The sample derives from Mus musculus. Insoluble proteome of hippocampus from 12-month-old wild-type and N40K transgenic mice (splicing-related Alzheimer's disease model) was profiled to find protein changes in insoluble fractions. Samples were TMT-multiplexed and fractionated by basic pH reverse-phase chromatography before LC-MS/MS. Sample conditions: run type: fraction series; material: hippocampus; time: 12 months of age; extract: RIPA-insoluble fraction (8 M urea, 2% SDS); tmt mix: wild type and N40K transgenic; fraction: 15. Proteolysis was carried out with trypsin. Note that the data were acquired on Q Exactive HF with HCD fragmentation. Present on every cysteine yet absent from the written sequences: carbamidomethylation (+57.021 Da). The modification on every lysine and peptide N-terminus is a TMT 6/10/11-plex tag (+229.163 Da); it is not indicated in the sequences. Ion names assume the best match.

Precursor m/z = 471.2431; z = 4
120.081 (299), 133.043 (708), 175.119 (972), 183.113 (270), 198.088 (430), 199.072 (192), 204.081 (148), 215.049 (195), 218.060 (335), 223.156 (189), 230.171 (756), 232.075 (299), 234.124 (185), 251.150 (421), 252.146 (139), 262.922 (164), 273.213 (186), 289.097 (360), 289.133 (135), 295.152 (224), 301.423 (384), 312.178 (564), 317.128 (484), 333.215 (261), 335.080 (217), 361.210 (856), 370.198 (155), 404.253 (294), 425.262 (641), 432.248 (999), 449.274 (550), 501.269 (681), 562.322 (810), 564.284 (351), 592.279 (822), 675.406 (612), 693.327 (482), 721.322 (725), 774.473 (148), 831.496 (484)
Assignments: b2 (432.248); y1 (175.119); b1 (361.210); b3 (592.279); y4 (562.322); cleaved tag (230.171); b4 (721.322); C(cam) immonium (133.043); y3 (425.262); y5 (675.406); y2 (312.178); internal-CGV (317.128); y7 (831.496); a4 (693.327); internal-LH (251.150); internal-ACG (289.097); a3 (564.284); internal-CG (218.060); internal-AC (232.075); a2 (404.253); a1 (333.215); y2-17 (295.152); internal-LH-28 (223.156); y6 (774.473); internal-AC-28 (204.081)
Peptide call: MACEVACGVLHLHR
Confidence: 99%
Elemental formula: C76[13C]4H133N24[15N]O21S3
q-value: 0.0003
Organism: Mus musculus
Precursor neutral mass: 1880.943 Da
Residues whose order the peaks leave open: V5-C7